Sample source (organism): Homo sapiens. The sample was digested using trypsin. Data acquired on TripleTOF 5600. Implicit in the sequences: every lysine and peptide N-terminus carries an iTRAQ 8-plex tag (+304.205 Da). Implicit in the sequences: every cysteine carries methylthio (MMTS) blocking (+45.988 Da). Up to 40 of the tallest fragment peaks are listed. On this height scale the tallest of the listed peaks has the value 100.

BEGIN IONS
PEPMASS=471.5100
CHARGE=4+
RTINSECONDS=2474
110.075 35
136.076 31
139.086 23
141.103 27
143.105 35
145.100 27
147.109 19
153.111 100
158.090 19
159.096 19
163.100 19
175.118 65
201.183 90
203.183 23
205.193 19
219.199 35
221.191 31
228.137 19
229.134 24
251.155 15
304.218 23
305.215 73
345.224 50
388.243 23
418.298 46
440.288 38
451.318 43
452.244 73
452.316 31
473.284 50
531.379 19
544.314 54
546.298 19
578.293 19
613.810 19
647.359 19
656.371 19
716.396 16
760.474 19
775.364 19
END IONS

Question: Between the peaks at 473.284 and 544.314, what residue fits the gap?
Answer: gap=71.030; residue=alanine (A); residue mass=71.037

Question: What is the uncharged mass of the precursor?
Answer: Multiplying (m/z − 1.00728) by 4 gives a neutral mass of 1882.011 Da.

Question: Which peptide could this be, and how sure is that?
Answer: M[+15.9949]FGIDRDAIAQAVR
Assignment confidence: confident, 99%

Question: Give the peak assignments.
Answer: [(452.244, "b1"), (305.215, "cleaved tag"), (175.118, "y1"), (544.314, "y5"), (345.224, "y3"), (473.284, "y4"), (613.810, "b8++"), (158.090, "y1-NH3"), (578.293, "b7++"), (716.396, "y13++")]

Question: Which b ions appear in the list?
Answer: b1, b7 and b8.

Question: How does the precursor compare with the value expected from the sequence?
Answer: theoretical_mz=471.5082; error=+3.8 ppm.